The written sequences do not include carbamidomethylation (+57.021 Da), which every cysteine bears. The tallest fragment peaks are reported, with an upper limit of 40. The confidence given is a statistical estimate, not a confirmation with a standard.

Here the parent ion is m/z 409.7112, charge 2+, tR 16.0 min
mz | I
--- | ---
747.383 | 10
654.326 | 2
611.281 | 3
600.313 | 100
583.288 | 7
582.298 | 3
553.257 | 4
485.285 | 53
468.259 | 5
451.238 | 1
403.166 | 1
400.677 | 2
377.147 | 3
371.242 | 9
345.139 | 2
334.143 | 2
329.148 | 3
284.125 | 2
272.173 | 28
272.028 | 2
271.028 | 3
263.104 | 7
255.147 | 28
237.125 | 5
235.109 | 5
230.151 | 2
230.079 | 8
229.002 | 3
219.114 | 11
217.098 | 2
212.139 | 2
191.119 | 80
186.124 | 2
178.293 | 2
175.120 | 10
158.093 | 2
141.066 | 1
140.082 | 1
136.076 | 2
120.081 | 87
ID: AFDNVPR [very strong]
Modified residues: none
Molecular formula: C36H55N11O11
Mass error: -0.5 ppm
Bonds covered: 6 of 6
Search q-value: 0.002
Species: Homo sapiens
Precursor neutral mass: 817.408 Da
Termini: one end was not made by the enzyme
What each peak is: 175.120 = y1, 272.173 = y2, 371.242 = y3, 485.285 = y4, 600.313 = y5, 747.383 = y6, 219.114 = b2, 334.143 = b3, 158.093 = y1-NH3, 255.147 = y2-NH3, 468.259 = y4-NH3, 582.298 = y5-H2O, 583.288 = y5-NH3, 191.119 = a2, 230.079 = internal DN, 235.109 = internal FD-CO, 263.104 = internal FD, 329.148 = internal DNV, 377.147 = internal FDN, 120.081 = Imm-F

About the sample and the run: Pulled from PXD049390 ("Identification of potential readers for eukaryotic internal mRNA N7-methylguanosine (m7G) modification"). The sample is from Homo sapiens. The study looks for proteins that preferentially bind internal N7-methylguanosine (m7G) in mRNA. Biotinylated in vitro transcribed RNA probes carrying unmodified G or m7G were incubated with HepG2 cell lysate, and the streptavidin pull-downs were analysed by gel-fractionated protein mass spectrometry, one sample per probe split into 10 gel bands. Streptavidin bead pull-downs eluted in LDS buffer, short SDS-PAGE cut into 10 bands, in-gel trypsin digestion; nanoLC-MS/MS (NanoAcquity, Luna C18) on Orbitrap Fusion Lumos, data-dependent acquisition. Sample conditions: strain: HepG2; material: cell lysate; extract: biotinylated RNA probe streptavidin pull-down; fraction: gel band 05. The protein sample was treated with trypsin for digestion. MS used: Orbitrap Fusion Lumos.